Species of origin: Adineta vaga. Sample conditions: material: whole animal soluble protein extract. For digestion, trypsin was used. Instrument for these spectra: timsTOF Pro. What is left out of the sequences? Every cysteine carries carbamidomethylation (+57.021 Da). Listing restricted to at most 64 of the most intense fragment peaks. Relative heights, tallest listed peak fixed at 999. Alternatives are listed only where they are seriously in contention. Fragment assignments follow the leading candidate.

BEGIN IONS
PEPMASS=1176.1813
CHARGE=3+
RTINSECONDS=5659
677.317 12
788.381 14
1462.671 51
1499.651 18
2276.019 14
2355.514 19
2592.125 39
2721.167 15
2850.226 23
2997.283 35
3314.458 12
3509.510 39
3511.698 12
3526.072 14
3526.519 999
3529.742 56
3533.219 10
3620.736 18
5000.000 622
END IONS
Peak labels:
- 677.317: b6
- 2592.125: y20
- 2721.167: y21
- 2850.226: y22
- 2997.283: y23
- 3526.519: prec
Best hit: DVDSLFEEWEDNDDDILPEDERHDYFIR - 0.60 / another sequence or form - 0.40